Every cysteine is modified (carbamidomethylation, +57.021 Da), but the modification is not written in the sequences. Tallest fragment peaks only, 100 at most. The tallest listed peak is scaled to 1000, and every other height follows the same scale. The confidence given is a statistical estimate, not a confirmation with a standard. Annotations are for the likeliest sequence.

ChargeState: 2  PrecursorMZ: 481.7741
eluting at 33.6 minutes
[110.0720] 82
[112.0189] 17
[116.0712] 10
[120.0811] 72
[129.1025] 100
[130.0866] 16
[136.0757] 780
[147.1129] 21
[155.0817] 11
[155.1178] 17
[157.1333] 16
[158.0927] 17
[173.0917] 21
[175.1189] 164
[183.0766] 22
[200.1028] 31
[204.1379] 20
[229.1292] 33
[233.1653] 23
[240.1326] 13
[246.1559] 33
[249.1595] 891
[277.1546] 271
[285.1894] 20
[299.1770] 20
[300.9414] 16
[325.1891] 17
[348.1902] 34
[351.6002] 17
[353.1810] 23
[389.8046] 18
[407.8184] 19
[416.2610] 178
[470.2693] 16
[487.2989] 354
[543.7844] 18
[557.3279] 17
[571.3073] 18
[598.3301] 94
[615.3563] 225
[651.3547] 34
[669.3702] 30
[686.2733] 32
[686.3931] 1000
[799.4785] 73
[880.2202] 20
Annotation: 136.08 [immonium Y]; 158.09 [y1-NH3]; 175.12 [y1]; 200.10 [int(AQ)]; 229.13 [y2-NH3]; 246.16 [y2]; 249.16 [a2]; 277.15 [b2]; 348.19 [b3]; 416.26 [y4]; 470.27 [y5-NH3]; 487.30 [y5]; 598.33 [y6-NH3]; 615.36 [y6]; 669.37 [y7-NH3]; 686.39 [y7]; 799.48 [y8]
Plausible peptides:
1. YLAQAGLAR | very high, 99%
Mods: none
Error: -0.9 ppm
Share of listed intensity explained: 85%
Backbone bonds with an ion: 7 of 8
Protein match: Collectin-11 (COLEC11, Q9BWP8)
Protein positions: 192-200
Residues whose order the peaks leave open: G6-L7

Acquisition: Source species: Homo sapiens. For these spectra the fragmentation method was HCD.